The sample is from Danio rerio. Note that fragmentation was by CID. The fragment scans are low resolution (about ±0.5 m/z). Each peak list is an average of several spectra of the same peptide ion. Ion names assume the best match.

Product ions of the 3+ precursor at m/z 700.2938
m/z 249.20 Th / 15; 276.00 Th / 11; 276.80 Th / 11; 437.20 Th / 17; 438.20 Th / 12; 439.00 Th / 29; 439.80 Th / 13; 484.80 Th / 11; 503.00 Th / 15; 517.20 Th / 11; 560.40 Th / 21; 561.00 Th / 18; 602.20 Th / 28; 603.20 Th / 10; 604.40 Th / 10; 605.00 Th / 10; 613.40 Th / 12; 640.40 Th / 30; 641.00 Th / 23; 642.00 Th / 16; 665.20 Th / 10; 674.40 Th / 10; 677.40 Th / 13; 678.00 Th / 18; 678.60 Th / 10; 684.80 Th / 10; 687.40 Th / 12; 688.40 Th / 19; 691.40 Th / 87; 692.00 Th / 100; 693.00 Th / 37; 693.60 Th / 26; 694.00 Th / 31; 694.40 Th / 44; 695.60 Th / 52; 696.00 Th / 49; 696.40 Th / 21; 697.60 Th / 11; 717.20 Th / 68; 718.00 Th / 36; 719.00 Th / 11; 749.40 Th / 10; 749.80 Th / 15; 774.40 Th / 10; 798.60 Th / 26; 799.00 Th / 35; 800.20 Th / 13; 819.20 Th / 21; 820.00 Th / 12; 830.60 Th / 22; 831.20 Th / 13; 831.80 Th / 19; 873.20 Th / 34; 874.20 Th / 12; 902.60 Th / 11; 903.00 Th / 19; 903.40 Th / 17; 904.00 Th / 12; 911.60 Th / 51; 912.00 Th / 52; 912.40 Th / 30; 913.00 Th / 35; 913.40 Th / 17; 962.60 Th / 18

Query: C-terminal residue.
Arginine (R).

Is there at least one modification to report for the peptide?
Yes, as follows: carbamidomethylation on C8 and carbamidomethylation on C10.

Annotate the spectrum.
692.00 b12^2+, 717.20 y5, 912.00 y15^2+, 694.40 precursor-H2O^3+, 799.00 y13^2+, 873.20 y7, 439.00 y3, 602.20 y4, 641.00 y10^2+, 819.20 b7, 561.00 y9^2+, 503.00 b4, 874.20 y7 M+1, 517.20 y8^2+, 276.00 y2, 749.40 b13^2+, 603.20 y4 M+1

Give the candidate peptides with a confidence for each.
1) YIPEGMQC[Carbamidomethyl]SC[Carbamidomethyl]GVDYYTR [confident]

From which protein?
Rhodopsin (rho, P35359), residues 178 to 194.

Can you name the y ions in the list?
y2, y3, y4, y5, y7, y8, y9, y10, y13 and y15.

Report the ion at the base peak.
That peak, m/z 692.00, is b12^2+: the first 12 residues (YIPEGMQCSCGV), charge 2+.

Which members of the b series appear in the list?
b4, b7, b12 and b13.